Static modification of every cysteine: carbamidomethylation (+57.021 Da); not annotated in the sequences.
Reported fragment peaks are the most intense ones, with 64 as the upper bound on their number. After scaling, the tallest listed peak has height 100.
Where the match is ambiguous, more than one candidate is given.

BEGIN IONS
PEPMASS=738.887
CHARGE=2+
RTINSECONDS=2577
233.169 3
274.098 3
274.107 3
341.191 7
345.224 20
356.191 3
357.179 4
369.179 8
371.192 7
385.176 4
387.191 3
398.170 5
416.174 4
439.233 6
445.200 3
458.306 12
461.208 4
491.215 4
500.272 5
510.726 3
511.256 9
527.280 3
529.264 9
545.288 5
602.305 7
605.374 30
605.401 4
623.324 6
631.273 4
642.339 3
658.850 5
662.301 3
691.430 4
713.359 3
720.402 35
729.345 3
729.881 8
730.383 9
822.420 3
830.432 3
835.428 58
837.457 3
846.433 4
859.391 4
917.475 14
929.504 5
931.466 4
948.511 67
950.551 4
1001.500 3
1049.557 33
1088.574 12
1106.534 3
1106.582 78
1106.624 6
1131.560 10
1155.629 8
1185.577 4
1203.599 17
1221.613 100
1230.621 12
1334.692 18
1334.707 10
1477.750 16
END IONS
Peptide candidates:
- AALDGTLDDFIVAR (firm)
Mods: none
Molecular formula: C65H105N17O22
Theoretical neutral mass: 1475.7620 Da
Backbone bonds with an ion: 10 of 13
Source protein: Endoribonuclease YicC (yicC, P23839)
Residues: 132-145
Precursor neutral mass: 1475.759 Da
Cleavage: one end was not made by the enzyme
Ions assigned:
y3 345.224
internal-ALDG 357.179
b4 371.192
y4 458.306
internal-LDDF 491.215
b6-H2O 511.256
b6 529.264
y10-NH3^2+ 545.288
y11-H2O^2+ 602.305
y5 605.374
b7 642.339
y12-H2O^2+ 658.850
y6 720.402
parent-H2O^2+ 729.881
parent-H2O^2+ isotope 730.383
y7 835.428
y8 948.511
y9 1049.557
y10-H2O 1088.574
y10 1106.582
y11-H2O 1203.599
y11 1221.613
y12 1334.692

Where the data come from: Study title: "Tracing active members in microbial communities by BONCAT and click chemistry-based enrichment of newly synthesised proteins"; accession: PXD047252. The study's record names Saccharomyces cerevisiae and Escherichia coli str. K-12 substr. W3110. Recorded for this sample: extract: newly synthesised protein eluate (amino acid-blocked streptavidin beads). Protease used: trypsin. The mass spectrometer was Bruker Daltonics timsTOF series.